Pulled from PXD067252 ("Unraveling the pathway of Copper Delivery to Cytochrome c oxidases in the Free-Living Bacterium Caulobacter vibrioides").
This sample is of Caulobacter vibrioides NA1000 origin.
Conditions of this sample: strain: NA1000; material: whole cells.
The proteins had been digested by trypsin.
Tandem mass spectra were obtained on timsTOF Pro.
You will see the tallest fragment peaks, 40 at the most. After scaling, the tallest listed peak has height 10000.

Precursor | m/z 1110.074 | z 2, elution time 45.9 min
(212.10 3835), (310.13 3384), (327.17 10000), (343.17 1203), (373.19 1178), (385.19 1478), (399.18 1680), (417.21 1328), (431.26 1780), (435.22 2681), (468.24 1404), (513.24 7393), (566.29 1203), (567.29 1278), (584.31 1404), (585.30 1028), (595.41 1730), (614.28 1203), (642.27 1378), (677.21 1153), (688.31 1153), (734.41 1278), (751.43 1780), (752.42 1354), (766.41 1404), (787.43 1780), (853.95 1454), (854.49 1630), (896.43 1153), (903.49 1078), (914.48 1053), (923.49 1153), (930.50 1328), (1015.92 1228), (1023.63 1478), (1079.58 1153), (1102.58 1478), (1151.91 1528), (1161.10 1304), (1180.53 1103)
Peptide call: EALAAQPLDALLQGDVTWPNP, uncertain
Observed mass: 2218.133 Da
Identified fragments: y3+ = 327.17, y4+ = 513.24, b6+ = 584.31, y2-H2O+ = 212.10, y3-NH3+ = 310.13, b6-H2O+ = 566.29, b6-NH3+ = 567.29